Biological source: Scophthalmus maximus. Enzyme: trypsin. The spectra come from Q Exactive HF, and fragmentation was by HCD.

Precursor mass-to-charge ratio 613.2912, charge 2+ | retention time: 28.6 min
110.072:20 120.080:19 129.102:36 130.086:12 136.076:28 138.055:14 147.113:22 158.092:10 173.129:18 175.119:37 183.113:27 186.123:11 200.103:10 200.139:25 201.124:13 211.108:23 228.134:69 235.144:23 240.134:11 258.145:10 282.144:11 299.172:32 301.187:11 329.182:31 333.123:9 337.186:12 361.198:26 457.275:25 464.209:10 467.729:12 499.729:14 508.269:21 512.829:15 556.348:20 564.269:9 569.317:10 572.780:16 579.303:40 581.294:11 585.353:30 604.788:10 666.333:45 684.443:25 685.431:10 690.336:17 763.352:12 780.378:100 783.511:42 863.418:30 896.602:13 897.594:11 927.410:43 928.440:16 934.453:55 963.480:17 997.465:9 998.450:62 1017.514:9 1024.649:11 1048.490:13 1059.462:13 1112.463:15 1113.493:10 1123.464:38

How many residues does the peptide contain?
Residue count: 10.

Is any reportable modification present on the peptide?
The answer is yes: oxidation on M4.

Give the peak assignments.
175.119 = y1 +R, 361.198 = y2 +W, 508.269 = y3 +F, 579.303 = y4 +A, 666.333 = y5 +S, 780.378 = y6 +N, 927.410 = y7 +M(+15.99), 464.209 = y7++, 998.450 = y8 +A, 499.729 = y8++, 228.134 = b2 +LN, 299.172 = b3 +A, 158.092 = y1-NH3, 763.352 = y6-NH3, 863.418 = y7-CH4SO, 934.453 = y8-CH4SO, 467.729 = y8-CH4SO++, 1048.490 = y9-CH4SO, 211.108 = b2-NH3, 282.144 = b3-NH3, 200.139 = a2, 581.294 = precursor-CH4SO++, 333.123 = internal NAM(+15.99), 120.080 = imm(F)

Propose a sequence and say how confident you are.
LNAM(+15.99)NSAFWR
Match probability: 99%